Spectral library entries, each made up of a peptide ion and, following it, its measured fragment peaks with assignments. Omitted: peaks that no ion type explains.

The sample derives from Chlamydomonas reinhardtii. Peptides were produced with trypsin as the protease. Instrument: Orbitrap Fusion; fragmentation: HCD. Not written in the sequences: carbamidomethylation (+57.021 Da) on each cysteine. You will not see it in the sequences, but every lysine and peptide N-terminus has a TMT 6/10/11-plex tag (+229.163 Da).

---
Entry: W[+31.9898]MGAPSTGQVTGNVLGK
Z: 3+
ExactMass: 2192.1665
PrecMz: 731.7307
peaks:
  230.17: 0.10  # intact tag
  273.12: 0.07  # int. TGN
  287.14: 0.04  # int. TGQ
  372.19: 0.07  # int. VTGN
  376.28: 0.11  # y1
  433.30: 0.64  # y2
  448.24: 0.13  # b1
  471.22: 0.12  # int. PSTGQ
  546.38: 0.92  # y3
  570.29: 0.05  # int. PSTGQV
  579.28: 0.07  # b2
  636.30: 0.14  # b3
  645.45: 0.16  # y4
  679.34: 0.09  # a4
  689.33: 0.09  # b4-18
  707.34: 1.00  # b4
  759.50: 0.12  # y5
  799.49: 0.05  # y6-17
  816.52: 0.28  # y6
  891.42: 0.17  # b6
  900.54: 0.08  # y7-17
  917.56: 0.33  # y7
  992.47: 0.13  # b7
  1016.64: 0.06  # y8
  1049.49: 0.14  # b8
  1149.56: 0.05  # a9
  1177.55: 0.30  # b9
  1276.62: 0.12  # b10
How sure: 0.90

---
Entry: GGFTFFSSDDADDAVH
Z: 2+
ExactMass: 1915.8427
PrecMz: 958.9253
peaks:
  110.07: 0.28  # H immonium
  120.08: 0.08  # F immonium
  156.08: 1.00  # y1
  230.17: 0.14  # intact tag
  255.15: 0.17  # y2
  302.10: 0.05  # int. DDA
  326.19: 0.06  # y3
  405.13: 0.05  # int. SSDD
  441.21: 0.05  # y4
  463.29: 0.05  # a3
  491.28: 0.07  # b3
  592.33: 0.17  # b4
  627.28: 0.04  # y6
  739.40: 0.32  # b5
  858.47: 0.07  # a6
  886.47: 0.35  # b6
  955.50: 0.05  # b7-18
  973.49: 0.19  # b7
  1060.53: 0.08  # b8
  1175.56: 0.14  # b9
  1290.59: 0.18  # b10
  1591.68: 0.16  # b13
  1662.72: 0.09  # b14
How sure: 0.99